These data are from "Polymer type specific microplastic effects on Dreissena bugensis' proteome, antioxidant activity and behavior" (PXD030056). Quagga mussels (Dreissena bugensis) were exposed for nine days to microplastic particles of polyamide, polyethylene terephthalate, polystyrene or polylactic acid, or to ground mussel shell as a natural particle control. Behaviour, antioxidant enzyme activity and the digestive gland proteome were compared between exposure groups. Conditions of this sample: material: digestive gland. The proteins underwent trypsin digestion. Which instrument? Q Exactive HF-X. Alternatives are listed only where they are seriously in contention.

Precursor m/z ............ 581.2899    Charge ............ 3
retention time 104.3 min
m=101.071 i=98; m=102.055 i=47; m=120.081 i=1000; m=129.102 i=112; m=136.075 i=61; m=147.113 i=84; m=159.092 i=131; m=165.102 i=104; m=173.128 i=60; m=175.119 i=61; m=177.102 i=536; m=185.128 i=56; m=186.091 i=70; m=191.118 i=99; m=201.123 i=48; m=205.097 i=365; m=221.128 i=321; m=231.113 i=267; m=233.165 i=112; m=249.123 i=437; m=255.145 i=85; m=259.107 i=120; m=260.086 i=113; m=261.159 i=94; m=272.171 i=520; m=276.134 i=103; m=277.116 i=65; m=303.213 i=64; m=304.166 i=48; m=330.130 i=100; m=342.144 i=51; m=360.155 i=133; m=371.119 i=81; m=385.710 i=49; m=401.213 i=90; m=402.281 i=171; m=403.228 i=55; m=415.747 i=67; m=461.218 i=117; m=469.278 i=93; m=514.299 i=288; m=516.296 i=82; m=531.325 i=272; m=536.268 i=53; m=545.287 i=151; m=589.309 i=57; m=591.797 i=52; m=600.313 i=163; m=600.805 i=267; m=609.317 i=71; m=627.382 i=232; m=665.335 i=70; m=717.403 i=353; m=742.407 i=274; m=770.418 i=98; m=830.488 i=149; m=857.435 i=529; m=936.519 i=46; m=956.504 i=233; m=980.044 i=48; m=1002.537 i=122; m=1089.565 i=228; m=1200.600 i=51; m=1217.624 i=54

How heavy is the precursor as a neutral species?
1740.848 Da. Working: subtract the proton mass 1.00728 from the m/z, then multiply by 3.

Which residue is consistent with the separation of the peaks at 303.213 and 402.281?
Here the gap is 99.068, a match for valine (V) with its residue mass of 99.068.

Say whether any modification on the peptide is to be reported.
No, none.

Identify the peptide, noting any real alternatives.
EFTFQSGDLWEVRK
Confidence: high
Competing matches: nothing close

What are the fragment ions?
immonium F	120.08
a2	249.12
y5	717.40
y4-NH3	514.30
y4	531.33
y10-NH3(2+)	600.81
y9	1089.57
y3	402.28
y10-H2O(2+)	600.31
y9(2+)	545.29
y6	830.49
b3-H2O	360.16
immonium W	159.09
y8	1002.54
b2-H2O	259.11
internal SGD	260.09
y1-H2O	129.10
internal FQ	276.13
immonium Q	101.07
y1	147.11
y10(2+)	609.32
y6(2+)	415.75
b2	277.12
y2	303.21
y10	1217.62
y10-NH3	1200.60
a1	102.06